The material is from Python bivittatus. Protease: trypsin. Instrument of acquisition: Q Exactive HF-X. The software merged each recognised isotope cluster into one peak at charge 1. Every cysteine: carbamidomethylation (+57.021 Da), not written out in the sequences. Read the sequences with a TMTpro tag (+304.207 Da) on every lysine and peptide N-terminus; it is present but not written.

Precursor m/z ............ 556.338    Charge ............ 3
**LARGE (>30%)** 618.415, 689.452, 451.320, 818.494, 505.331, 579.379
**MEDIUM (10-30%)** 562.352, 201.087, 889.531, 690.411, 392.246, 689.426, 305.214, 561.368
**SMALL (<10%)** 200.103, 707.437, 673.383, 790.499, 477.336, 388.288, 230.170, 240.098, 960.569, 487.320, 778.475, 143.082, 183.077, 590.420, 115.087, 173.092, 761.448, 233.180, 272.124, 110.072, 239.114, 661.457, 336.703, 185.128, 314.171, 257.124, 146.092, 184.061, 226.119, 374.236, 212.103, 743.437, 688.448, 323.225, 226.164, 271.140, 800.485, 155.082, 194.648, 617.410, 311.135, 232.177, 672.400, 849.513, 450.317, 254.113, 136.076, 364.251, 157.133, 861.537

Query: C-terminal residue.
The residue is lysine (K).

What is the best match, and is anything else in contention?
SILAEAAQQK (0.99)

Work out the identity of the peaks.
| m/z | ion |
|---|---|
| 618.415 | b3 |
| 689.452 | b4 |
| 451.320 | y1 |
| 818.494 | b5 |
| 505.331 | b2 |
| 579.379 | y2 |
| 562.352 | y2-NH3 |
| 201.087 | int(AE) |
| 889.531 | b6 |
| 690.411 | y3-NH3 |
| 392.246 | b1 |
| 689.426 | y3-H2O |
| 305.214 | whole tag |
| 561.368 | y2-H2O |
| 200.103 | int(AQ) |
| 707.437 | y3 |
| 790.499 | a5 |
| 477.336 | a2 |
| 960.569 | b7 |
| 487.320 | b2-H2O |
| 778.475 | y4 |
| 143.082 | int(AA) |
| 183.077 | int(AE-H2O) |
| 590.420 | a3 |
| 115.087 | int(AA-CO) |
| 173.092 | int(AE-CO) |
| 761.448 | y4-NH3 |
| 272.124 | int(AEA) |
| 661.457 | a4 |
| 185.128 | int(LA) |
| 314.171 | int(LAE) |
| 257.124 | int(QQ) |
| 226.164 | y1++ |
| 271.140 | int(AAQ) |
| 800.485 | b5-H2O |
| 849.513 | y5 |
| 254.113 | int(AEA-H2O) |
| 364.251 | a1 |
| 157.133 | int(LA-CO) |
| 861.537 | a6 |

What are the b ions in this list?
b1, b2, b3, b4, b5, b6 and b7.

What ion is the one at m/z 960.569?
The ion at m/z 960.569 is b7, corresponding to the first 7 residues (SILAEAA), charge 1+.

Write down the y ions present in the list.
y1, y2, y3, y4 and y5.

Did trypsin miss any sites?
None present.